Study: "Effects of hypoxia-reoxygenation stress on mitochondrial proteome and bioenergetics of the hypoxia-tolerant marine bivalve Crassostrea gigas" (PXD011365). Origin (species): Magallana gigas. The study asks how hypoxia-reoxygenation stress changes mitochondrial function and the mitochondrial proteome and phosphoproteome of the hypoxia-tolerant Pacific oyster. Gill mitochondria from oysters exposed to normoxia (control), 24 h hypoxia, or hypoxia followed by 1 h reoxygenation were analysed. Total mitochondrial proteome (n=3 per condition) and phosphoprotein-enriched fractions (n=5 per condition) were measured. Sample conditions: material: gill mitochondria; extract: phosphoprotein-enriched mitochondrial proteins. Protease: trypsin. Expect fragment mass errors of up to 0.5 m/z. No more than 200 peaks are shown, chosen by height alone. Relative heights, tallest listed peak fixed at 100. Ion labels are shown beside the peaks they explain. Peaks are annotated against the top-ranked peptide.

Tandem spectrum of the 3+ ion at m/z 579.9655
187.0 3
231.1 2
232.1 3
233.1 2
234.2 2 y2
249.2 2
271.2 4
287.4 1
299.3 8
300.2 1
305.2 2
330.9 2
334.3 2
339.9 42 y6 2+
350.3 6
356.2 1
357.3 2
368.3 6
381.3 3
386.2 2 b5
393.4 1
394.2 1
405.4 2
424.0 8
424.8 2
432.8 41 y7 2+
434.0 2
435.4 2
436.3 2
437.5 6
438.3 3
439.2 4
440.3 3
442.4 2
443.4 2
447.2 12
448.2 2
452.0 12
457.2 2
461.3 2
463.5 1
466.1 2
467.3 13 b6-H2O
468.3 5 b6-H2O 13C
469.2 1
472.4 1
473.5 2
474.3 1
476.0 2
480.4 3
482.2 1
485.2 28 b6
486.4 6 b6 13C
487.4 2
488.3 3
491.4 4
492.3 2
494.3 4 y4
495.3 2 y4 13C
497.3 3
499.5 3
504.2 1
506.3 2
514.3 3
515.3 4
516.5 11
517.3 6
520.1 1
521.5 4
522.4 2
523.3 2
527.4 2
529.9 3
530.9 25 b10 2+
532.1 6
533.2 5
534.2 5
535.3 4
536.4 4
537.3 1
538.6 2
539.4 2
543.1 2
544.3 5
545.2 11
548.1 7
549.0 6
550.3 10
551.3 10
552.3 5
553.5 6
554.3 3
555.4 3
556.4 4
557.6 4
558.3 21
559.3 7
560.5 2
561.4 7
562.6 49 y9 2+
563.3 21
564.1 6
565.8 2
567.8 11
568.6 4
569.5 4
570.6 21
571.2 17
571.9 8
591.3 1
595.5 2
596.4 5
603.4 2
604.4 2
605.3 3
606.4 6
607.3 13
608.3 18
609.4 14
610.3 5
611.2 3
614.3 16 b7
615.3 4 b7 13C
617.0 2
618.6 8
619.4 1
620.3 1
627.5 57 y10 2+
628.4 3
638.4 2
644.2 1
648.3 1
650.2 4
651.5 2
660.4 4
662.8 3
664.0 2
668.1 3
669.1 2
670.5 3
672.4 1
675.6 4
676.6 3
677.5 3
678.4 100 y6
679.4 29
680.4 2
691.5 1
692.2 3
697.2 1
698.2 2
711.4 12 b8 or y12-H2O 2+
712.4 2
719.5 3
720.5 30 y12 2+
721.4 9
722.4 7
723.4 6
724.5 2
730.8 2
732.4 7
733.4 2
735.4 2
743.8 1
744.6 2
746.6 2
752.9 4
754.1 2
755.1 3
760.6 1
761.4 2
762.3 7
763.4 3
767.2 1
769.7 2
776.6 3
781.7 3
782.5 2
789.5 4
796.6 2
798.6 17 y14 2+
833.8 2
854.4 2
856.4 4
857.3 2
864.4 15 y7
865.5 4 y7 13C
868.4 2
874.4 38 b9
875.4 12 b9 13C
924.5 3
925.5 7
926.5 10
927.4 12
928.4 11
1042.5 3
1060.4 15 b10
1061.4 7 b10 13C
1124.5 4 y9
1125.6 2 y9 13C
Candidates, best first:
1. AAGVSVEPYWPSLFSK, probability 0.99
Modifications: none
Chemical formula: C83H120N18O23
Calculated mass: 1736.8774 Da
Explained intensity: 43%
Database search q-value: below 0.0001
Measured neutral mass: 1736.875 Da
Order not fixed by the main ion series: G3-V4, P8-Y9, P11-S12, L13-F14, S15-K16